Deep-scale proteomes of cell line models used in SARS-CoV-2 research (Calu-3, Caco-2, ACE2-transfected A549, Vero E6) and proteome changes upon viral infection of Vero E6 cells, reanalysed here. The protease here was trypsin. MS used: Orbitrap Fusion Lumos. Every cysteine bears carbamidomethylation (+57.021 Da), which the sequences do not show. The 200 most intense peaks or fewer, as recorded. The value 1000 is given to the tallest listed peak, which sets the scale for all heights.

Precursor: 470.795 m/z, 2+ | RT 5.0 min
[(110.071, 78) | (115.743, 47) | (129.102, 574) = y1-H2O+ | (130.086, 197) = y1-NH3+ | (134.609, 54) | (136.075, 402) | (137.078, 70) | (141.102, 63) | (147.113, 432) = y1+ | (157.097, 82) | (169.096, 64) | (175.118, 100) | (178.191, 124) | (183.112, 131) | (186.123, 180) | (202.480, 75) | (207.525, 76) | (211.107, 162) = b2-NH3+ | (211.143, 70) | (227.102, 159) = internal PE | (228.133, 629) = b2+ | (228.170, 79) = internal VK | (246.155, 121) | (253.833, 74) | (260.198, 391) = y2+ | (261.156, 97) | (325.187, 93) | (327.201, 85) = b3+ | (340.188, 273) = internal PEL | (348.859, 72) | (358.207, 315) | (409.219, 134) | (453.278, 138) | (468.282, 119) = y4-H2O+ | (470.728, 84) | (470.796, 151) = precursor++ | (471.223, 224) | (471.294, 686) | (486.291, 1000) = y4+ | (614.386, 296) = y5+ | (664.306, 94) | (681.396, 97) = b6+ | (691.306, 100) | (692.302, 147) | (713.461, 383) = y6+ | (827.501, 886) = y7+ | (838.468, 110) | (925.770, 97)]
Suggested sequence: INVKPELK 0.99
Monoisotopic mass: 939.5753 Da
Matched intensity: 58%
Neutral mass: 939.575 Da
Order taken from the database: P5-E6